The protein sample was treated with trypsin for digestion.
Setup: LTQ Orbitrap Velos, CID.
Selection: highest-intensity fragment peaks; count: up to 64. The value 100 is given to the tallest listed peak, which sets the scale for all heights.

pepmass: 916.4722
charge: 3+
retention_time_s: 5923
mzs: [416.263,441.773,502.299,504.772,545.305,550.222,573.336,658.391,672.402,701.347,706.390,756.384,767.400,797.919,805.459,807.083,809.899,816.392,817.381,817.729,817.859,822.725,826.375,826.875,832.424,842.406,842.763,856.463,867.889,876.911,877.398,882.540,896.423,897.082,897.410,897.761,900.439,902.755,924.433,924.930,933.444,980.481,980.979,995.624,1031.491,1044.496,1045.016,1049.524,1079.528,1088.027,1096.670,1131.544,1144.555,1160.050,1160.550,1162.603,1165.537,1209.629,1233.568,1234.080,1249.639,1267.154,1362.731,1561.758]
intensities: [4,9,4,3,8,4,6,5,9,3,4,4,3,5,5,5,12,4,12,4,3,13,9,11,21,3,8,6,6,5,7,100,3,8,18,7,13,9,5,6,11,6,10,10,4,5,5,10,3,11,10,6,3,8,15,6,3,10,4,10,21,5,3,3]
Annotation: {"882.540": "y8", "817.381": "b14-H2O(2+)", "933.444": "b16(2+)", "826.875": "b14(2+) isotope", "1209.629": "y21(2+)", "995.624": "y9", "1096.670": "y10", "826.375": "b14(2+)", "672.402": "y6", "441.773": "y8(2+)", "856.463": "y15-H2O(2+)", "924.930": "b16-NH3(2+)", "867.889": "b15-H2O(2+)", "573.336": "y5", "1267.154": "y22(2+)", "924.433": "b16-H2O(2+)", "756.384": "b7", "502.299": "y4", "1165.537": "b10", "817.859": "b14-NH3(2+)", "1079.528": "b19-NH3(2+)"}
Possible peptides:
#1 LTDPVTEDFFKDNETLPIVAVVER (90%)
Molecular formula: C124H195N29O41 | Calculated monoisotopic mass: 2746.4065 Da | Precursor error: -4.3 ppm | Intensity explained: 43% | Bond coverage: 10 of 23 | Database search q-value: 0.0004 | Observed mass: 2746.395 Da